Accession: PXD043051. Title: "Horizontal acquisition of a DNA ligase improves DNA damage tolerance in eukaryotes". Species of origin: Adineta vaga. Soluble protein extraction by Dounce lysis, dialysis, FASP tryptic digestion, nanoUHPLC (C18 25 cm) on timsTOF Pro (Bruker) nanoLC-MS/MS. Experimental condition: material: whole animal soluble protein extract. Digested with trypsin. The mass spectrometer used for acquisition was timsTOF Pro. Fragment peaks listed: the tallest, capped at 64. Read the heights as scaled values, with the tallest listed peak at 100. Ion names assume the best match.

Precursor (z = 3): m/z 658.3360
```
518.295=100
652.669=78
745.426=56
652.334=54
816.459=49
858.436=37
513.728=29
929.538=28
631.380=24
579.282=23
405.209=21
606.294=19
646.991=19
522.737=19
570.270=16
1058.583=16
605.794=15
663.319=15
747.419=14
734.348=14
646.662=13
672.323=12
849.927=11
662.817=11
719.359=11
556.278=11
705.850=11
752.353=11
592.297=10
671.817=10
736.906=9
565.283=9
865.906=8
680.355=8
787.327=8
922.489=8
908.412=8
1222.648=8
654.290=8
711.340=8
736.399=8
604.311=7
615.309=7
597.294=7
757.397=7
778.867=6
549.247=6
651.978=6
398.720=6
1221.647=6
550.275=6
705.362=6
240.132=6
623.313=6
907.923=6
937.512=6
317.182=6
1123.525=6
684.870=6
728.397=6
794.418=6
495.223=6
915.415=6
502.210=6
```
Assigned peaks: 240.13: b2-H2O, 405.21: y3, 495.22: internal-EDLH, 502.21: b4, 513.73: b8-H2O++, 518.30: y4, 522.74: b8++, 570.27: b9-H2O++, 579.28: b9++, 597.29: b5-H2O, 605.79: b10-H2O++, 606.29: b10-NH3++, 615.31: b5, 631.38: y5, 652.33: parent-H2O+++, 652.67: parent-NH3+++, 662.82: b11-H2O++, 663.32: b11-H2O++ iso1, 671.82: b11++, 672.32: b11++ iso1, 719.36: b12-H2O++, 728.40: y6-NH3, 734.35: b6-H2O, 736.40: y12++, 736.91: y12++ iso1, 745.43: y6, 752.35: b6, 816.46: y7, 849.93: y14-NH3++, 858.44: y14++, 915.42: b7, 922.49: y15++, 929.54: y8, 1058.58: y9, 1221.65: y10, 1222.65: y10 iso1
Best hit: EKEDLHYELANIITER 99%
Neutral mass: 1971.986 Da